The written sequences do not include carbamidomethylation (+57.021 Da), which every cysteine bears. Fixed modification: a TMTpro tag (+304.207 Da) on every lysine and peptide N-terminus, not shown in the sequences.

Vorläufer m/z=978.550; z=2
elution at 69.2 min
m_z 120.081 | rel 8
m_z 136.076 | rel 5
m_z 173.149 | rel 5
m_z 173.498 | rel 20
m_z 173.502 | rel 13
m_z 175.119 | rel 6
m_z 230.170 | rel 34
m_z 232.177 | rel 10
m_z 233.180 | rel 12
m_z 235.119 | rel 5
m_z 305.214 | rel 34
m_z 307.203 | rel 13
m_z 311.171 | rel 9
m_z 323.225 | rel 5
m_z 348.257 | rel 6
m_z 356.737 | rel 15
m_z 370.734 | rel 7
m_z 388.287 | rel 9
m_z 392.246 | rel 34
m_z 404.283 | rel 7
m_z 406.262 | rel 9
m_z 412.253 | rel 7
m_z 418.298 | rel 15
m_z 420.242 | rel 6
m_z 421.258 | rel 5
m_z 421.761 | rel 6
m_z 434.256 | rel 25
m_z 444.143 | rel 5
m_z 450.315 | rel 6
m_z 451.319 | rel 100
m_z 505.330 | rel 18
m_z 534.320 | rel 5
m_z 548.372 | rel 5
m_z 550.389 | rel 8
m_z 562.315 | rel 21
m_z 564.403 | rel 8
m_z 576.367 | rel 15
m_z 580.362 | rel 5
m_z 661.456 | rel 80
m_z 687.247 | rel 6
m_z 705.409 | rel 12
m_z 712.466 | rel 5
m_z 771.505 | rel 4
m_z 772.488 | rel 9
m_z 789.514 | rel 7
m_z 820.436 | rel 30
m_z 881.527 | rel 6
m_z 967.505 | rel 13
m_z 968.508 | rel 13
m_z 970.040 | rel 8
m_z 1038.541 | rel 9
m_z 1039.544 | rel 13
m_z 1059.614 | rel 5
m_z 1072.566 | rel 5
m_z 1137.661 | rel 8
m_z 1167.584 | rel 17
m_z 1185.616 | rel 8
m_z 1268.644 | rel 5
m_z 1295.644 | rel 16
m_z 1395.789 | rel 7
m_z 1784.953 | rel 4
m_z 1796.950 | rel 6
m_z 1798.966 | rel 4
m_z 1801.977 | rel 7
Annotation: 451.319 y1 +K, 564.403 y2 +I, 661.456 y3 +P, 789.514 y4 +Q, 392.246 b1 +S, 505.330 b2 +L, 576.367 b3 +A, 705.409 b4 +E, 820.436 b5 +D, 967.505 b6 +F, 1038.541 b7 +A, 1167.584 b8 +E, 1295.644 b9 +Q, 771.505 y4-H2O, 772.488 y4-NH3, 548.372 a3, 970.040 parent-NH3 2+, 120.081 immonium F, 305.214 cleaved tag, 968.508 b6 isotope
Matches:
* SLAEDFAEQPIK (confidence 0.99)
PTMs: only the fixed ones
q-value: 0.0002
From protein: Hypoxia up-regulated protein 1 (Hyou1, Q63617)
Location: 159-170
Organism: Rattus norvegicus
Precursor neutral mass: 1955.085 Da

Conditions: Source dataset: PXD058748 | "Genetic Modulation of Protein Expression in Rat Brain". Source species: Rattus norvegicus. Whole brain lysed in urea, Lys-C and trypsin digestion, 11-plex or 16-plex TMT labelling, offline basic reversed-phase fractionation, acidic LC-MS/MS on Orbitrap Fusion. Recorded for this sample: material: whole brain. The protein sample was treated with trypsin for digestion. Note that the data were acquired on Orbitrap Fusion with HCD fragmentation.